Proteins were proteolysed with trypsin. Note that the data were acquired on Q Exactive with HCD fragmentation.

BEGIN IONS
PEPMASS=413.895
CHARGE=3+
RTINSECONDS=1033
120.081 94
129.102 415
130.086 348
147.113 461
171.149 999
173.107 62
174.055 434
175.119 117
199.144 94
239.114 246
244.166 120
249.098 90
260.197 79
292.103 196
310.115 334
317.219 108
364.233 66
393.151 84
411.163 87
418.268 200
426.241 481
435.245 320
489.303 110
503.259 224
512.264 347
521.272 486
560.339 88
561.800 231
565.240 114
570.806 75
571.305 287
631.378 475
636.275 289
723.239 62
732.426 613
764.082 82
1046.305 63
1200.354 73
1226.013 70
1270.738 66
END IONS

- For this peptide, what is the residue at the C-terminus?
  Lysine (K).

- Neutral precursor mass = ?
  1238.663 Da [(m/z − 1.00728) × 3].

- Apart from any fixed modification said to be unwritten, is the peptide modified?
  Negative.

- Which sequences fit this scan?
    VVGDHTAAATGLK	confident, 99%

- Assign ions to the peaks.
  m/z 147.113: y1
m/z 260.197: y2
m/z 317.219: y3
m/z 418.268: y4
m/z 489.303: y5
m/z 560.339: y6
m/z 631.378: y7
m/z 732.426: y8
m/z 435.245: y9^2
m/z 521.272: y11^2
m/z 570.806: y12^2
m/z 199.144: b2
m/z 129.102: y1-H2O
m/z 130.086: y1-NH3
m/z 426.241: y9-H2O^2
m/z 512.264: y11-H2O^2
m/z 561.800: y12-H2O^2
m/z 171.149: a2
m/z 239.114: int. HT
m/z 310.115: int. GDH
m/z 411.163: int. GDHT

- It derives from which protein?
  Nucleoid-structuring protein H-NS (THSYN_10955, A0A2K8U7M2), residues 82 to 94.

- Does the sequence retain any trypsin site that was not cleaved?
  No missed cleavages.

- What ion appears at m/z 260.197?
  mz=260.197; ion=y2; description=the last 2 residues (LK), charge 1+